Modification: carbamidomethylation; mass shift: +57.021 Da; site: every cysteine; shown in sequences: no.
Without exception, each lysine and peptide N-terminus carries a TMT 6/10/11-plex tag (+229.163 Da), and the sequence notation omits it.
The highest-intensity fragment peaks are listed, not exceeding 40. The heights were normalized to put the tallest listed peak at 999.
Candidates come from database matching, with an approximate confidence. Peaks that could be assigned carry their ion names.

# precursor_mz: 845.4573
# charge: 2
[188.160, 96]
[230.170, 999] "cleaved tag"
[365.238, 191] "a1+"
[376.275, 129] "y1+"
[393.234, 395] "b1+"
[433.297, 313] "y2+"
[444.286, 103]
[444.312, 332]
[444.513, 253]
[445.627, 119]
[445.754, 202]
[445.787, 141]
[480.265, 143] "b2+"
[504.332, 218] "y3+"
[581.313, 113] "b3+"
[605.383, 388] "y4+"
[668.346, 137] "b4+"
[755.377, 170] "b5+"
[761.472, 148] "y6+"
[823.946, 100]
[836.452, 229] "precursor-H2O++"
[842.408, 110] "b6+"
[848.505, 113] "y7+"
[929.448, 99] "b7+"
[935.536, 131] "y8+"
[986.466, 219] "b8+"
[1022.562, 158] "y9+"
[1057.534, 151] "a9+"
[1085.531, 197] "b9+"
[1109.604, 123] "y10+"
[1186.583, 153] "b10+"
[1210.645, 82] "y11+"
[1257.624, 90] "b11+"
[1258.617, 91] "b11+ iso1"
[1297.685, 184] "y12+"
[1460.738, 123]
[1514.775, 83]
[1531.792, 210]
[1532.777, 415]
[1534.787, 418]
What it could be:
#1 YSTSSSSGVTAGK, very high
Modified residues: only the fixed ones | Elemental formula: C66[13C]8H122N16[15N]2O26 | Monoisotopic mass: 1688.8987 Da | Bonds covered: 12 of 12 | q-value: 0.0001 | Source protein: MICOS complex subunit Mic60 (Immt, Q3KR86) | Organism: Rattus norvegicus | Residues the ladder does not order: none

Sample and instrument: Taxon: Rattus norvegicus. Conditions of this sample: strain: INS-1E; material: cell lysate; medium: Krebs-Ringer bicarbonate HEPES buffer; multiplexed conditions: high glucose 16.7 mM and low glucose 2.5 mM at 5, 30 and 60 min. Digest: trypsin. The data come from LTQ Orbitrap Elite.